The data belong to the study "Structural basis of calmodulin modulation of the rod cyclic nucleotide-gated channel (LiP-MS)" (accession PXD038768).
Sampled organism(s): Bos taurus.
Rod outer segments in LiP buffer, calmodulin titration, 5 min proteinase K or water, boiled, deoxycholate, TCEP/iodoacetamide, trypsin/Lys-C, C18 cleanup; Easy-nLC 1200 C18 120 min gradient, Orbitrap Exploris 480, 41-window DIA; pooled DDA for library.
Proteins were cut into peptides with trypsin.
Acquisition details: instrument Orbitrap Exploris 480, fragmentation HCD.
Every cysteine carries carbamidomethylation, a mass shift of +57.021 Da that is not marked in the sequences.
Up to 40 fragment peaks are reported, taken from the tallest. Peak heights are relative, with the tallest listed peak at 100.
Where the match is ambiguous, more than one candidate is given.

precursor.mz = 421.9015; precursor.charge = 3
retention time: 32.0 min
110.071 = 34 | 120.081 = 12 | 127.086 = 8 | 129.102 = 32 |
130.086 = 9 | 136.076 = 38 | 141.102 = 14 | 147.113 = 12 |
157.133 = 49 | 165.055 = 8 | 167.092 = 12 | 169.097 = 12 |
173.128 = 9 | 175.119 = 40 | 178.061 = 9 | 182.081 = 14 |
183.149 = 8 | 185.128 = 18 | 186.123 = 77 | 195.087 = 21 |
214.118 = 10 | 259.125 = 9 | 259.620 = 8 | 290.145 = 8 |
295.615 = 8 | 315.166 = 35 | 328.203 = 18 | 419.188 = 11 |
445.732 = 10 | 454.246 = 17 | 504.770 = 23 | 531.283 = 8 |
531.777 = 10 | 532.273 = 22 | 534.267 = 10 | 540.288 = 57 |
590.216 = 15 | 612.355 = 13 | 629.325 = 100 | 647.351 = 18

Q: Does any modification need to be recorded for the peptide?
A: Negative.

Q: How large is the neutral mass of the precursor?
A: 1262.683 Da, the result of (m/z minus 1.00728) times 3.

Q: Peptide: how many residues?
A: A total of 11 residues.

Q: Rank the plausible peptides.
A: ALATHDNPLRR
Chance of being right: 0.99

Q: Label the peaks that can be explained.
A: 540.288 (y_9++), 157.133 (a_2), 175.119 (y_1), 110.071 (immonium H), 504.770 (y_8++), 185.128 (b_2), 328.203 (y_5++), 454.246 (y_7++), 531.777 (y_9-NH3++), 445.732 (y_7-NH3++), 531.283 (y_9-H2O++)

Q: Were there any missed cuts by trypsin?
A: The missed-cleavage count is 1, with no cut after R10.

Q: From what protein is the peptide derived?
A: Calcium-transporting ATPase (ATP2A2, A0AAA9T933), residues 562 to 572.